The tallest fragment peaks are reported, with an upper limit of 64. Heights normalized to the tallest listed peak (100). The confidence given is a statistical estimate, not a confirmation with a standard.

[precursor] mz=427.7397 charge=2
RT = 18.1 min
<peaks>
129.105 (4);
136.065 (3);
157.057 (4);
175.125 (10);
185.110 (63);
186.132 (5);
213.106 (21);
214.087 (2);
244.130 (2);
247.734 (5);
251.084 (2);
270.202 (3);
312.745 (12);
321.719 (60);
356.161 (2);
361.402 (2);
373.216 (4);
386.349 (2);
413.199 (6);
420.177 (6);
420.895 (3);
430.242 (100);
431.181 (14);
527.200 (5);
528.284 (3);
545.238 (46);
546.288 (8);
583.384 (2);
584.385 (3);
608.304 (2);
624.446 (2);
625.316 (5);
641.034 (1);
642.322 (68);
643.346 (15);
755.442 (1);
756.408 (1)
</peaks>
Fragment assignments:
mz,ion
175.125,y1
373.216,y3
413.199,y4-NH3
430.242,y4
625.316,y6-NH3
642.322,y6
Rank 1: VIPDGPTR, high
Calculated monoisotopic mass: 853.4658 Da | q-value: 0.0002 | Protein's organism: Mus musculus | Precursor neutral mass: 853.465 Da | Stretches of unproven order: V1-I2, P3-D4, P6-T7

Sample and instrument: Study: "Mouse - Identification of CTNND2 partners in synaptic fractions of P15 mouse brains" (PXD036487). The sample is from Mus musculus. Experimental condition: strain: Swiss; material: brain synaptic membrane fraction; time: postnatal day 15. Proteins were proteolysed with trypsin. Instrument: Orbitrap Fusion (fragmentation by HCD).